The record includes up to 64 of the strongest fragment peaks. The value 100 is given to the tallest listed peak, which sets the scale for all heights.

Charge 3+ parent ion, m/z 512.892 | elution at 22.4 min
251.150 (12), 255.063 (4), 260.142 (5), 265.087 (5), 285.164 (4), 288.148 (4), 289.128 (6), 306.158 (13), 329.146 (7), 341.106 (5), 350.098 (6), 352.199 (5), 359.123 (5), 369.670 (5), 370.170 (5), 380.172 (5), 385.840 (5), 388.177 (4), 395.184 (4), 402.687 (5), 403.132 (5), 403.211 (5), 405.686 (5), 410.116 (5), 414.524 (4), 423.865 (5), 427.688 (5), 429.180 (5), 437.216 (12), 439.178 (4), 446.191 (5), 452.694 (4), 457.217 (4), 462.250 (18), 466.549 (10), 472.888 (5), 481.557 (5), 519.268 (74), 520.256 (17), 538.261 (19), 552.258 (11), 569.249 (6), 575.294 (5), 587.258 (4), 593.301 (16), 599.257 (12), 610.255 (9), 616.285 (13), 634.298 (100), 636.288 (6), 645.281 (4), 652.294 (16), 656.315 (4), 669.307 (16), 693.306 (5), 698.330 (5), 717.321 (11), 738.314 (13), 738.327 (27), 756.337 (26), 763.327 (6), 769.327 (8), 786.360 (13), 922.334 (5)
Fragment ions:
y2: 306.158
y4: 462.250
y5: 519.268
y5(2+): 260.142
y6: 634.298
b4: 437.216
b5: 538.261
b6: 669.307
b7: 756.337
y2-H2O: 288.148
y2-NH3: 289.128
y6-H2O: 616.285
y7-H2O: 763.327
y11-H2O(2+): 610.255
b5-H2O: 520.256
b7-H2O: 738.327
b7-H2O(2+): 369.670
int IH: 251.150
int DGGV: 329.146
int IHT: 352.199
Suggested sequence: GEIHTMSM(ox)DGGVMR (almost certain, 99%)
Calculated monoisotopic mass: 1535.6531 Da; Share of listed intensity explained: 58%; Bonds covered: 8 of 13; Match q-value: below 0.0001; Observed mass: 1535.654 Da; Stretches of unproven order: G1-H4, G11-V12, M13-R14

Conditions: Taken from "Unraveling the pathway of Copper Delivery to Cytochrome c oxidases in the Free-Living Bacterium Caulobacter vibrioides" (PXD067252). The sample analysed here came from Caulobacter vibrioides NA1000. Sample details: strain: NA1000; material: whole cells. Cleavage enzyme: trypsin. What were the spectra measured on? timsTOF Pro.